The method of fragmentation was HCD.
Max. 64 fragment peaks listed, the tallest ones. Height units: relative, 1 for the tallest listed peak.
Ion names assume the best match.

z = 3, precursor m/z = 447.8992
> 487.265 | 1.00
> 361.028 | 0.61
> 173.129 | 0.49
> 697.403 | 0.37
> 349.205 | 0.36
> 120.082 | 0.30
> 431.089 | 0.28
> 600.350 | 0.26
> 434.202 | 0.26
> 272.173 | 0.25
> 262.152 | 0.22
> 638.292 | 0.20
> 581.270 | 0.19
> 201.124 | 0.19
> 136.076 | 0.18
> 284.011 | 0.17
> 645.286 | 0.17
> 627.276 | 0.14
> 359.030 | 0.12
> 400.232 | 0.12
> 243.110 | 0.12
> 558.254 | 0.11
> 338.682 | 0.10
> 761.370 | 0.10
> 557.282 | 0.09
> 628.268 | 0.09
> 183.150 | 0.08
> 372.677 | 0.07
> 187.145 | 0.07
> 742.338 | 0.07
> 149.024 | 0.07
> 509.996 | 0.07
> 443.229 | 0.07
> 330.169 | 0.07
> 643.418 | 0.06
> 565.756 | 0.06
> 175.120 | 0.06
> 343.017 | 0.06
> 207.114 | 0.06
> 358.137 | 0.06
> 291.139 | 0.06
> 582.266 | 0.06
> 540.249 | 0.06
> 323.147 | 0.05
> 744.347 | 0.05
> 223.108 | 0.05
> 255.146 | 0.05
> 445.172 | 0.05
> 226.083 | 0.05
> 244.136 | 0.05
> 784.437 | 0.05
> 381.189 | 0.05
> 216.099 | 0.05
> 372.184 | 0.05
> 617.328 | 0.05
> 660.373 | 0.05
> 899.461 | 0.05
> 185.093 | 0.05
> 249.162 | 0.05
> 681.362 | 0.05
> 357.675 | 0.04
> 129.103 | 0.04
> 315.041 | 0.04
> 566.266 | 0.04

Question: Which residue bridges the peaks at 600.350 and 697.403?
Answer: The two peaks differ by 97.053; this matches proline (P), residue mass 97.053.

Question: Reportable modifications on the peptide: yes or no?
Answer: No, there is none to report.

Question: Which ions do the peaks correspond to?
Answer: 175.120 is y1 +R, 272.173 is y2 +P, 400.232 is y3 +Q, 487.265 is y4 +S, 244.136 is y4++, 600.350 is y5 +L, 697.403 is y6 +P, 349.205 is y6++, 784.437 is y7 +S, 899.461 is y8 +D, 201.124 is b2 +SL, 443.229 is b4 +NQ, 558.254 is b5 +D, 645.286 is b6 +S, 742.338 is b7 +P, 255.146 is y2-NH3, 540.249 is b5-H2O, 627.276 is b6-H2O, 173.129 is a2, 185.093 is SP internal, 216.099 is SQ internal, 243.110 is NQ internal, 358.137 is NQD internal, 445.172 is NQDS internal

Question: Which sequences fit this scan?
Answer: SLNQDSPLSQPR
Chance of being right: 99%